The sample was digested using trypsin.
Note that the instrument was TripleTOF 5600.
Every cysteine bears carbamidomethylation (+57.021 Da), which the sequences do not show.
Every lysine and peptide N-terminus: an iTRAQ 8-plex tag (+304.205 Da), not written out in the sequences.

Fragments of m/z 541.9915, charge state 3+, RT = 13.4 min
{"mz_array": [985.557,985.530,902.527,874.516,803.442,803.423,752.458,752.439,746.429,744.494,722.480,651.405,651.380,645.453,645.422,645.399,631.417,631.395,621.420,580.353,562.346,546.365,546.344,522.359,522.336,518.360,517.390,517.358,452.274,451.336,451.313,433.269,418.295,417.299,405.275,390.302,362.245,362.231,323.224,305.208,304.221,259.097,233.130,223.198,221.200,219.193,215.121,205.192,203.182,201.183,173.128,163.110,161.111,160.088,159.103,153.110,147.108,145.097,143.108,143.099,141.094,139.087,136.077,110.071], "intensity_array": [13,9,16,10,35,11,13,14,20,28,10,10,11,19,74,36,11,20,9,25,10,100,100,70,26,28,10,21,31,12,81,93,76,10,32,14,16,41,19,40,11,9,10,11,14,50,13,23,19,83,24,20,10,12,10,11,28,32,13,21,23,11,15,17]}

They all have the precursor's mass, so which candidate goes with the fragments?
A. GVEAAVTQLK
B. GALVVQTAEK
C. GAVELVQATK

B; GALVVQTAEK. Matched fragment ions of the b and y series: 2 for A, 9 for B and 3 for C.

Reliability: 0.99
Explained peaks: 305.208 intact tag, 362.231 b1, 405.275 a2, 433.269 b2, 451.313 y1, 518.360 a3, 546.365 b3, 562.346 y2-H2O, 580.353 y2, 645.422 b4, 651.405 y3, 744.494 b5, 752.439 y4